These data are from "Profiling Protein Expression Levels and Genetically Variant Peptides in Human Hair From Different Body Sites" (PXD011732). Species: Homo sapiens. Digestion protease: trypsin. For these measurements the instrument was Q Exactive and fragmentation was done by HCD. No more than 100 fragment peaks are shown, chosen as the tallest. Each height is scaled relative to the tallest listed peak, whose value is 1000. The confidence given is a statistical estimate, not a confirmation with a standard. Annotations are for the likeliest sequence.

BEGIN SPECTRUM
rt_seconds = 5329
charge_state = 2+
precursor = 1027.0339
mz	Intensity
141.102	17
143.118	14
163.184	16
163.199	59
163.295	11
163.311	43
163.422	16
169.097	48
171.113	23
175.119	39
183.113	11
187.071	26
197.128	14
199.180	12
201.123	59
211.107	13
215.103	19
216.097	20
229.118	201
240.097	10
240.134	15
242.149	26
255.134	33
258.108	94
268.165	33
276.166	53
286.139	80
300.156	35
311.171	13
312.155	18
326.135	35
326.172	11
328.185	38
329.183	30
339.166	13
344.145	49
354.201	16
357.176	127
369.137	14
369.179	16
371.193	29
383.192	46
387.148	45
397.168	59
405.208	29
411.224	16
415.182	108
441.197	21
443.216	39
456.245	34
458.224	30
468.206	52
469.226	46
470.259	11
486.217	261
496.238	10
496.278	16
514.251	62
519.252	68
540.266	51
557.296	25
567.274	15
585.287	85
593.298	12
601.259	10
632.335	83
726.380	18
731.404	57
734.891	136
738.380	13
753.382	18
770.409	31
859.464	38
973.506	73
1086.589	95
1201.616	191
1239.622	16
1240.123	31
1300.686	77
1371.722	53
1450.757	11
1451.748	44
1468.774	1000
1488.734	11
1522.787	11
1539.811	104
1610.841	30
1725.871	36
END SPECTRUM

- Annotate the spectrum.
  175.119 = y(1) +R; 276.166 = y(2) +T; 405.208 = y(3) +E; 519.252 = y(4) +N; 632.335 = y(5) +L; 731.404 = y(6) +V; 859.464 = y(7) +Q; 973.506 = y(8) +N; 1086.589 = y(9) +L; 1201.616 = y(10) +D; 1300.686 = y(11) +V; 1371.722 = y(12) +A; 1468.774 = y(13) +P; 734.891 = y(13) 2+; 1539.811 = y(14) +A; 770.409 = y(14) 2+; 1610.841 = y(15) +A; 1725.871 = y(16) +D; 229.118 = b(2) +VE; 328.185 = b(3) +V; 443.216 = b(4) +D; 514.251 = b(5) +A; 585.287 = b(6) +A; 753.382 = b(8) +PA; 1450.757 = y(13)-H2O; 1451.748 = y(13)-NH3; 726.380 = y(13)-NH3 2+; 1522.787 = y(14)-NH3; 211.107 = b(2)-H2O; 496.238 = b(5)-H2O; 567.274 = b(6)-H2O; 201.123 = a(2); 557.296 = a(6); 141.102 = internal-AP-CO; 143.118 = internal-AV-CO; 169.097 = internal-AP; 171.113 = internal-AV; 187.071 = internal-DA; 215.103 = internal-VD; 240.134 = internal-AAP; 258.108 = internal-DAA; 268.165 = internal-PAV; 286.139 = internal-VDA; 311.171 = internal-AAPA; 326.135 = internal-EVD-H2O; 339.166 = internal-LNE-H2O; 344.145 = internal-EVD; 357.176 = internal-LNE; 383.192 = internal-PAVD; 415.182 = internal-EVDA; 456.245 = internal-VLNE; 458.224 = internal-LNET; 496.278 = internal-PAVDL

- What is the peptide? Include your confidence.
  * VEVDAAPAVDLNQVLNETR, probability 0.99